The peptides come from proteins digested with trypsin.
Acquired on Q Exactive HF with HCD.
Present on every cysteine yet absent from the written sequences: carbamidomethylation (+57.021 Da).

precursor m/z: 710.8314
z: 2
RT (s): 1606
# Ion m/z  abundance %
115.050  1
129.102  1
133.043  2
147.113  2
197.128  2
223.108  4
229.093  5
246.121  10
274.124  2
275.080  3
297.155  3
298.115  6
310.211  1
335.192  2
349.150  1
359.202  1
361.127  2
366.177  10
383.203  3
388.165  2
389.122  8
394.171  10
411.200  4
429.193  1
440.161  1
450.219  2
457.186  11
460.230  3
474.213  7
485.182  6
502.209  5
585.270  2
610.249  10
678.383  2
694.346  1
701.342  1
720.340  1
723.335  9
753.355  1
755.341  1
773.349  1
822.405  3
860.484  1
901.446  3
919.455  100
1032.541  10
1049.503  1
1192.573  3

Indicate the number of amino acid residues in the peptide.
Number of residues: 13.

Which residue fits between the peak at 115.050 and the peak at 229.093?
The gap comes to 114.043. The residue that fits is asparagine (N), residue mass 114.043.

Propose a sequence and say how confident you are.
* GGNCLPVICDSTK (high)

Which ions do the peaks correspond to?
115.050  b(2)
129.102  y(1)-H2O
133.043  Imm-C(cam)
147.113  y(1)
197.128  internal PV
229.093  b(3)
274.124  internal CL
275.080  internal NC
310.211  internal LPV
335.192  y(3)
361.127  a(4)
388.165  internal NCL
389.122  b(4)
450.219  y(4)
460.230  y(8)++
474.213  a(5)
485.182  b(5)-NH3
502.209  b(5)
585.270  internal PVICD
610.249  y(5)
723.335  y(6)
822.405  y(7)
901.446  y(8)-H2O
919.455  y(8)
1032.541  y(9)
1192.573  y(10)

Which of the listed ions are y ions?
y1, y3, y4, y5, y6, y7, y8, y9 and y10.

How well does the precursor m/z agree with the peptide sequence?
Calculated m/z 710.8316 implies an error of -0.3 ppm.

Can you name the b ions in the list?
b2, b3, b4 and b5.